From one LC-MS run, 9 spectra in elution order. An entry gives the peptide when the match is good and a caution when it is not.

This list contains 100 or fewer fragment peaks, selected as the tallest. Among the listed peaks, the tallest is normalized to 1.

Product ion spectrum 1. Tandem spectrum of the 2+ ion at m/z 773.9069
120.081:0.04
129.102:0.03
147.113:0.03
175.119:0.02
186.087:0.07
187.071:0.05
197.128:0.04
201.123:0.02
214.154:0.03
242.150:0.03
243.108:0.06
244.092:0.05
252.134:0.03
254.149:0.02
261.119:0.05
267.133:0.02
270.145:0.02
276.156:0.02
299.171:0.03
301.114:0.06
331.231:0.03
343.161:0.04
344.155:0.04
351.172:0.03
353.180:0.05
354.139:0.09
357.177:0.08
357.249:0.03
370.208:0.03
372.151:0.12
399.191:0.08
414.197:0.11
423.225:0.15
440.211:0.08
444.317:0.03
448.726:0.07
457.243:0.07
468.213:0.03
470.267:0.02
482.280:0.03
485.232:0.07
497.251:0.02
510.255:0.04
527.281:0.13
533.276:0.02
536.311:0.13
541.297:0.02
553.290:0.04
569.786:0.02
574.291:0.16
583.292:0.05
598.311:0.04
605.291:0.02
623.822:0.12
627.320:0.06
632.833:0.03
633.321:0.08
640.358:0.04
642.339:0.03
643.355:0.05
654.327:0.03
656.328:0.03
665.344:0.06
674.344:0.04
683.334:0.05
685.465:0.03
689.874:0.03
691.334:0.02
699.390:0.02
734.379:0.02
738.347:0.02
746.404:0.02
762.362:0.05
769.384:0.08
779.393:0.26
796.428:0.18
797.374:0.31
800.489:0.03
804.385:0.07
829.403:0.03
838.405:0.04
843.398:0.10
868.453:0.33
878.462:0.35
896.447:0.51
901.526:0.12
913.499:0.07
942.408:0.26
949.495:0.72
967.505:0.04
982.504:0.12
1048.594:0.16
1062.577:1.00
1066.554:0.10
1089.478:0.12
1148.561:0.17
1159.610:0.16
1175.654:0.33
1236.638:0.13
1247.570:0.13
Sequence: AN[Deamidated]GQILAVNEIFEK (99%)
Theoretical neutral mass: 1545.8039 Da
Share of listed intensity explained: 43%
Bond coverage: 12 of 13
Protein: 60S ribosomal protein L18a (PPAR00522_LOCUS14045, A0A7S0YJ75)
Identified fragments: 147.113 is y1 +K, 276.156 is y2 +E, 423.225 is y3 +F, 536.311 is y4 +I, 665.344 is y5 +E, 779.393 is y6 +N, 878.462 is y7 +V, 949.495 is y8 +A, 1062.577 is y9 +L, 1175.654 is y10 +I, 187.071 is b2 +AN[Deamidated], 244.092 is b3 +G, 372.151 is b4 +Q, 485.232 is b5 +I, 598.311 is b6 +L, 129.102 is y1-H2O, 762.362 is y6-NH3, 643.355 is y11-H2O(2+), 354.139 is b4-H2O, 468.213 is b5-NH3, 344.155 is a4, 457.243 is a5, 299.171 is internal GQI, 301.114 is internal N[Deamidated]GQ, 343.161 is internal VNE, 357.177 is internal NEI, 414.197 is internal N[Deamidated]GQI, 120.081 is immonium F

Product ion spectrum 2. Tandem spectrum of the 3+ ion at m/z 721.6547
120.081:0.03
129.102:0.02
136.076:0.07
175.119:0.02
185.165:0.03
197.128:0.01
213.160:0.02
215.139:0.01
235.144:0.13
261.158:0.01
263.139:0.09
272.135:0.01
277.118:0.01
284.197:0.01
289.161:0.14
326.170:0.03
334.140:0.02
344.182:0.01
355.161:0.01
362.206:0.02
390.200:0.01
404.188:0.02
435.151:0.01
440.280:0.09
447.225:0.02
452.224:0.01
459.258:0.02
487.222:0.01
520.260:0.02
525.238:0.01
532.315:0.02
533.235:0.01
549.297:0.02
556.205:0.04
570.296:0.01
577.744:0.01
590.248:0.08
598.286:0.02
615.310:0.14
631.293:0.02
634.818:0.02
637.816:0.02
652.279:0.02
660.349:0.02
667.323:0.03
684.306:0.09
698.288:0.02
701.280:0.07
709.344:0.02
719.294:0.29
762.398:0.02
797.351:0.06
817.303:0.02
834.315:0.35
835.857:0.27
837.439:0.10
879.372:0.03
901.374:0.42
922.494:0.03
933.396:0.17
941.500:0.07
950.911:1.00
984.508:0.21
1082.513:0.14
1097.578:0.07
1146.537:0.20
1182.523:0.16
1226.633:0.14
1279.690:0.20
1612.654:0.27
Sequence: YVVMSTDLGELVDEGEDNR plus a sodium ion in place of a proton (+21.982 Da), site not determined (90%)
Protein: UspA domain-containing protein (PPAR00522_LOCUS14004, A0A7S0VC41)
Identified fragments: 175.119 is y1 +R, 289.161 is y2 +N, 404.188 is y3 +D, 533.235 is y4 +E, 590.248 is y5 +G, 719.294 is y6 +E, 834.315 is y7 +D, 933.396 is y8 +V, 684.306 is y12(2+), 835.857 is y15(2+) +STD, 901.374 is y16(2+) +M, 950.911 is y17(2+) +V, 263.139 is b2 +YV, 362.206 is b3 +V, 272.135 is y2-NH3, 701.280 is y6-H2O, 235.144 is a2, 185.165 is internal LV-CO, 213.160 is internal LV, 435.151 is internal MSTD, 136.076 is immonium Y

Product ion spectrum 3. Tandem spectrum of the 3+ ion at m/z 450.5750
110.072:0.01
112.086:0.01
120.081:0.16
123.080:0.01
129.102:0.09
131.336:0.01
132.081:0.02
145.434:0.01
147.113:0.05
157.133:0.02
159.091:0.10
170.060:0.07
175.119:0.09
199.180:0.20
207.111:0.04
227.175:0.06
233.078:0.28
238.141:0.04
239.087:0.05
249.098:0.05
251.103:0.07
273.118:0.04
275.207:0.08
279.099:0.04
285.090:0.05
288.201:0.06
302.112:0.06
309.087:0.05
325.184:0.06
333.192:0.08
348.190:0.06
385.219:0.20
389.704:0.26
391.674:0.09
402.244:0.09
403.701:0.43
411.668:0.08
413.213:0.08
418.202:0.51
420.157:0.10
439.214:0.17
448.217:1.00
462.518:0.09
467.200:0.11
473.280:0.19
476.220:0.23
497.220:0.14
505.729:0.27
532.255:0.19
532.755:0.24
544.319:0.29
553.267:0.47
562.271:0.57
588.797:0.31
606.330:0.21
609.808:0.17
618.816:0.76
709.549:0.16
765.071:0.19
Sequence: LLLDLAEAANLR with a calcium ion in place of two protons (+37.947 Da); the site is not settled (90%)
Identified fragments: 175.119 is y1 +R, 288.201 is y2 +L, 402.244 is y3 +N, 473.280 is y4 +A, 544.319 is y5 +A, 391.674 is y7(2+) +AE[Cation:Ca], 448.217 is y8(2+) +L, 505.729 is y9(2+) +D, 562.271 is y10(2+) +L, 618.816 is y11(2+) +L, 227.175 is b2 +LL, 385.219 is y3-NH3, 439.214 is y8-H2O(2+), 497.220 is y9-NH3(2+), 553.267 is y10-H2O(2+), 609.808 is y11-H2O(2+), 199.180 is a2, 112.086 is immonium R-NH3

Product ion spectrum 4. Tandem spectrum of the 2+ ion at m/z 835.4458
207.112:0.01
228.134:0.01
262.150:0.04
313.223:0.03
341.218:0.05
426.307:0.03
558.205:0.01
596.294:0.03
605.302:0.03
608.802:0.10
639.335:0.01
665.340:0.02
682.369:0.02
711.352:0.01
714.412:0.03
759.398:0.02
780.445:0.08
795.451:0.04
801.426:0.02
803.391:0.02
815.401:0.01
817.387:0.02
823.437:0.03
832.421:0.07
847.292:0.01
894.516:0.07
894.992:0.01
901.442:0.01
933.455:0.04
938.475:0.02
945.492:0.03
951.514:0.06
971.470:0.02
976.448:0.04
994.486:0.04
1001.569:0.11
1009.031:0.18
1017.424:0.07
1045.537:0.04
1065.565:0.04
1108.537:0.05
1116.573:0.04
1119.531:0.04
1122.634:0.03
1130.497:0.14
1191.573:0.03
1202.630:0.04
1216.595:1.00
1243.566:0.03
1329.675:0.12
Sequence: GLGIIPC[Propionamide]IGETLEQR (40%)
Identified fragments: 832.421 is y7, 945.492 is y8 +I, 1119.531 is y9 +C[Propionamide], 1216.595 is y10 +P, 608.802 is y10(2+), 1329.675 is y11 +I, 665.340 is y11(2+), 228.134 is b3 +GLG, 341.218 is b4 +I, 815.401 is y7-NH3, 313.223 is a4

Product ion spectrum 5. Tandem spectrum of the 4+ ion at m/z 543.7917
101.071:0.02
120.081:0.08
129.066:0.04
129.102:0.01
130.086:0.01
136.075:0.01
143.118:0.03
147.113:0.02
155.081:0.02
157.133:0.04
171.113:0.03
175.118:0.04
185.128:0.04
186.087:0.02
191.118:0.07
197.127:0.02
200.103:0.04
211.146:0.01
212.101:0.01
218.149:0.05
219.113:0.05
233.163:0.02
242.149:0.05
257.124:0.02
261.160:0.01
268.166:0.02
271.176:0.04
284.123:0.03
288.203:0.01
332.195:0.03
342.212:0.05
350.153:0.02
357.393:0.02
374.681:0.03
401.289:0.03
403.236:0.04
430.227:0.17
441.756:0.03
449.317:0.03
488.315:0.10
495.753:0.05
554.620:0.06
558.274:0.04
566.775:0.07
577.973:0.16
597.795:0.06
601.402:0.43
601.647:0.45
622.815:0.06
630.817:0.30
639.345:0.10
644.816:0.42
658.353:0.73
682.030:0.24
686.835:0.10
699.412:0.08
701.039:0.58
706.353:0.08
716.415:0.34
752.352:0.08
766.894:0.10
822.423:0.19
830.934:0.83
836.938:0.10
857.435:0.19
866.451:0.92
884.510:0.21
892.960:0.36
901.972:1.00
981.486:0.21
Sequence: AGAGLAAGAVGALVGNPADLSLIR plus a calcium ion in place of two protons (+37.947 Da), site not determined (40%)
Identified fragments: 175.118 is y1 +R, 288.203 is y2 +I, 401.289 is y3 +L, 488.315 is y4 +S, 601.402 is y5 +L, 830.934 is y17(2+), 866.451 is y18(2+) +A, 901.972 is y19(2+) +A, 129.066 is b2 +AG, 200.103 is b3 +A, 257.124 is b4 +G, 271.176 is y2-NH3, 822.423 is y17-NH3(2+), 892.960 is y19-H2O(2+), 101.071 is a2, 143.118 is internal GL-CO, 157.133 is internal LA-CO, 171.113 is internal GL, 185.128 is internal LA, 186.087 is internal GAG, 212.101 is internal NP, 242.149 is internal AGL

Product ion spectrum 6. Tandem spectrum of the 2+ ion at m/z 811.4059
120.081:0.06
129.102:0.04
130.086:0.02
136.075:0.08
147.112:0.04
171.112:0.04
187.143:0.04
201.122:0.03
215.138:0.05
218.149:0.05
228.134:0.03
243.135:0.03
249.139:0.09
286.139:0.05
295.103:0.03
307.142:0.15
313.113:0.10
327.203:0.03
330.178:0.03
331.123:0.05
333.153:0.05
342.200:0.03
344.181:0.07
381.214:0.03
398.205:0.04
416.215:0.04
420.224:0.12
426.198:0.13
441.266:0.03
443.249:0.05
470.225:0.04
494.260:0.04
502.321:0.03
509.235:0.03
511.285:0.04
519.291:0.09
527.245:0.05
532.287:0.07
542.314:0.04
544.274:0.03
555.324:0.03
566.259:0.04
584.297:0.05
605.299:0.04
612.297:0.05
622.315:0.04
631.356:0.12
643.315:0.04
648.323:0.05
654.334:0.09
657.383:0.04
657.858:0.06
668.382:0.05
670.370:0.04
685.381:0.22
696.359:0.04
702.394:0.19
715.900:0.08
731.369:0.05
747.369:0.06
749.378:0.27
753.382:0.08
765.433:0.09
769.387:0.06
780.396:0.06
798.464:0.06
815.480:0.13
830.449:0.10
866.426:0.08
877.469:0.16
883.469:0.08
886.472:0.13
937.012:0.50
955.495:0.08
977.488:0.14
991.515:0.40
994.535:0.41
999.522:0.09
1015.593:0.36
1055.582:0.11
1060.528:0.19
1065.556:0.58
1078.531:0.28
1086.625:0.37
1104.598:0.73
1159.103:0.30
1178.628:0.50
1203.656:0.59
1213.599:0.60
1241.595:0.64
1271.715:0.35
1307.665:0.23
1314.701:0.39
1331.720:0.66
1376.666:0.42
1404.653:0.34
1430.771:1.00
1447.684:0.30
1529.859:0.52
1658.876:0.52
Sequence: unassigned

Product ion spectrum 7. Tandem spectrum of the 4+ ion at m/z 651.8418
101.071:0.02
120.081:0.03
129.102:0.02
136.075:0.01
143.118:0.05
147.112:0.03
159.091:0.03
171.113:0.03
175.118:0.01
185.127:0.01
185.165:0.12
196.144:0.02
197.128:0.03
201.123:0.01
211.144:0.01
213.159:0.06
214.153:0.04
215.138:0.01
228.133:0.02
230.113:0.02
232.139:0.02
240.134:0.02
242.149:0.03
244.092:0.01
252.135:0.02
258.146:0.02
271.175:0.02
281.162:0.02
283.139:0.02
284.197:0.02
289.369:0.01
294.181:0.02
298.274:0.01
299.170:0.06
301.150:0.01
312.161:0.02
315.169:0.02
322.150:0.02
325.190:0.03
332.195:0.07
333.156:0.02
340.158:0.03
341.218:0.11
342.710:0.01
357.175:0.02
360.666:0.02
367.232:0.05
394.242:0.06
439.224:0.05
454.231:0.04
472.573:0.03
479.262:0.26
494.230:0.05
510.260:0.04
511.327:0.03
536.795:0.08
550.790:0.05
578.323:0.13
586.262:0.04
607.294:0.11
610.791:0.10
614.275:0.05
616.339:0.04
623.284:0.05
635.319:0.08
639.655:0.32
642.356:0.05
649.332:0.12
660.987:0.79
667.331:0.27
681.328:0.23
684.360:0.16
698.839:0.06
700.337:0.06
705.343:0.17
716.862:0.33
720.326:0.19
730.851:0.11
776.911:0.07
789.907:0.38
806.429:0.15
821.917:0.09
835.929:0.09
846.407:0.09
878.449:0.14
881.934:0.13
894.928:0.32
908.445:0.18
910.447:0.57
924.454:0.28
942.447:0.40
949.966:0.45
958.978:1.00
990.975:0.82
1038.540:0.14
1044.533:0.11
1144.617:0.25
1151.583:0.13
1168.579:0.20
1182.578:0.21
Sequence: LVQIGIPGGGAVM[Oxidation]NVPLQDLVFGQK + a calcium ion in place of two protons (+37.947 Da) (site open) (35%)
Identified fragments: 147.112 is y1 +K, 332.195 is y3 +GQ, 479.262 is y4 +F, 240.134 is y4(2+), 578.323 is y5 +V, 1182.578 is y10, 942.447 is y18(2+), 990.975 is y19(2+) +P, 213.159 is b2 +LV, 341.218 is b3 +Q, 511.327 is b5 +IG, 129.102 is y1-H2O, 258.146 is y2-NH3, 315.169 is y3-NH3, 910.447 is y18-CH4SO(2+), 958.978 is y19-CH4SO(2+), 185.165 is a2, 101.071 is immonium Q, 120.081 is immonium F

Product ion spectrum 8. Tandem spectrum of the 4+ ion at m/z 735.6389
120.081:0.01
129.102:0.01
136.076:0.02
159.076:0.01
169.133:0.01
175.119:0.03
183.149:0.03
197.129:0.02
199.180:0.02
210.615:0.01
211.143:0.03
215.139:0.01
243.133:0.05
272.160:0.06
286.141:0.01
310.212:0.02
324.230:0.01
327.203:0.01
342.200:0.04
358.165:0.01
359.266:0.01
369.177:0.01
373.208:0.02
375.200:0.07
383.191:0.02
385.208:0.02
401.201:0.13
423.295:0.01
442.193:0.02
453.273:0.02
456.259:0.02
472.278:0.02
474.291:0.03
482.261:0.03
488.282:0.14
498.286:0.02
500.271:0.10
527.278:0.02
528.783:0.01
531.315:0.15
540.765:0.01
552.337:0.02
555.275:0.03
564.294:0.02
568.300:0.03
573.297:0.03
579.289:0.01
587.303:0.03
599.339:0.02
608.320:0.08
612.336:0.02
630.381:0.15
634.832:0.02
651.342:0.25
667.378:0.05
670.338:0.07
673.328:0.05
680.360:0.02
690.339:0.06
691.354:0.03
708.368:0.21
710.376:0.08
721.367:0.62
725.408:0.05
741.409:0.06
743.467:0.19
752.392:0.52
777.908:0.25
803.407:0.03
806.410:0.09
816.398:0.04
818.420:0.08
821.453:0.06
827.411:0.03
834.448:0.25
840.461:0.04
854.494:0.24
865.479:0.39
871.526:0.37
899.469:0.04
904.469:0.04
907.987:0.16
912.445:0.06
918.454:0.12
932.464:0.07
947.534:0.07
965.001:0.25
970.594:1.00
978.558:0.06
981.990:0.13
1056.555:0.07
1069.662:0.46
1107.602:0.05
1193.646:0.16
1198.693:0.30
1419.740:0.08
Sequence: VPLLEDESKNFLLPESGAILTYLAER, carrying a sodium ion in place of a proton (+21.982 Da) at an undetermined site (90%)
Protein: GST N-terminal domain-containing protein (PPAR00522_LOCUS17437, A0A7S0VEM9)
Identified fragments: 175.119 is y1 +R, 375.200 is y3 +AE, 488.282 is y4 +L, 651.342 is y5 +Y, 752.392 is y6 +T, 865.479 is y7 +L, 978.558 is y8 +I, 1193.646 is y11 +SGA, 721.367 is y13(2+) +PE[Cation:Na], 777.908 is y14(2+) +L, 834.448 is y15(2+) +L, 907.987 is y16(2+) +F, 965.001 is y17(2+) +N, 197.129 is b2 +VP, 310.212 is b3 +L, 423.295 is b4 +L, 552.337 is b5 +E, 358.165 is y3-NH3, 899.469 is y16-NH3(2+), 169.133 is a2, 324.230 is internal PLL, 453.273 is internal PLLE, 568.300 is internal PLLED, 120.081 is immonium F, 136.076 is immonium Y

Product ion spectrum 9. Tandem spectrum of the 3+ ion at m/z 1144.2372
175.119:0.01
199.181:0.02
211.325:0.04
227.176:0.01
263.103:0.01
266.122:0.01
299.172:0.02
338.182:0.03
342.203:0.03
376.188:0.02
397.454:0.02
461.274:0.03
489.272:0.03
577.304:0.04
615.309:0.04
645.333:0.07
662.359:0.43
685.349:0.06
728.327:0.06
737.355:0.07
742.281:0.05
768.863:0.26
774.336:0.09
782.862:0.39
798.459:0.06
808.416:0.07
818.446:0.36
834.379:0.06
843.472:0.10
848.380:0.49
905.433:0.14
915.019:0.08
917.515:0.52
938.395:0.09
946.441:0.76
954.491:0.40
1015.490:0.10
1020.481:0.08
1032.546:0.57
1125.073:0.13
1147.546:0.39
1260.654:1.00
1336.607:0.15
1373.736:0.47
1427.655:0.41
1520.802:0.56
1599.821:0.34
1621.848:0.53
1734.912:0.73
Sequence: ILDFLSHQPESC[Carbamidomethyl]HMLTFILDDVGVPLNYR with an M+1 precursor (99%)
Theoretical neutral mass: 3428.6897 Da
Share of listed intensity explained: 77%
Bond coverage: 17 of 28
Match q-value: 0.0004
Protein: catalase (PPAR00522_LOCUS17514, A0A7S0VC05)
Identified fragments: 175.119 is y1 +R, 338.182 is y2 +Y, 662.359 is y5 +PLN, 818.446 is y7 +GV, 917.515 is y8 +V, 1032.546 is y9 +D, 1260.654 is y11 +LD, 1373.736 is y12 +I, 1520.802 is y13 +F, 1621.848 is y14 +T, 1734.912 is y15 +L, 227.176 is b2 +IL, 342.203 is b3 +D, 489.272 is b4 +F, 954.491 is b8, 1427.655 is b12, 782.862 is b13(2+) +H, 848.380 is b14(2+) +M, 645.333 is y5-NH3, 774.336 is b13-NH3(2+), 946.441 is b16-H2O(2+), 1020.481 is b17-NH3(2+), 199.181 is a2, 461.274 is a4, 263.103 is internal DF, 266.122 is internal HQ, 376.188 is internal LDF

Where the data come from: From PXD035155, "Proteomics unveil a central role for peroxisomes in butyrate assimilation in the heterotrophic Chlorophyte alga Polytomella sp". Source species: Polytomella sp. SAG 198.80. Experimental condition: strain: SAG 198.80; material: cells; medium: HBP medium with butyrate (1 gC/L); time: exponential growth phase. The proteins had been digested by trypsin. The instrument in this experiment was Q Exactive HF.